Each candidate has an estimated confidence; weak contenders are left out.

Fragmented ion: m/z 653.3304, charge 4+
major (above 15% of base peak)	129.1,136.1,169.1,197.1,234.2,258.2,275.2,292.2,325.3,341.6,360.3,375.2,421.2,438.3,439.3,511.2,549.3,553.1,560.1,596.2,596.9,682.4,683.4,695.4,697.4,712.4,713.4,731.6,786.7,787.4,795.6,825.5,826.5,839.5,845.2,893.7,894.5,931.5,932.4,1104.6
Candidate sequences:
- KYQEYIPVQTGAHADLNPFYQK 0.90
Mods: none | Share of listed intensity explained: 62% | Bond coverage: 9 of 21 | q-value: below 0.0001 | Protein: ATP-dependent RNA helicase DHX29 (DHX29, Q7Z478) | Protein's organism: Homo sapiens | Residues the ladder does not order: K1-Y2, Q3-E4, T10-N17, P18-F19, Y20-K22
Peak labels: 129.1 (y1-H2O), 136.1 (immonium Y), 258.2 (y2-NH3), 292.2 (b2), 421.2 (y3-NH3), 438.3 (y3), 511.2 (b8^2), 549.3 (b4), 596.2 (y16^3), 682.4 (y5), 683.4 (y5 isotope), 695.4 (b5-NH3), 712.4 (b5), 713.4 (b5 isotope), 731.6 (y13^2), 795.6 (y14^2), 825.5 (b6), 826.5 (b6 isotope), 845.2 (y15^2), 893.7 (y16^2)

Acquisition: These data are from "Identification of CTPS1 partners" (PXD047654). Organism of origin: Homo sapiens. Experimental condition: strain: HEK293T; material: cells; extract: GFP-Trap immunoprecipitate, on-bead tryptic digest. The digest was prepared with trypsin. Fragmentation: HCD; instrument: Orbitrap Fusion. Low-resolution MS/MS; allow 0.5 m/z on fragment masses.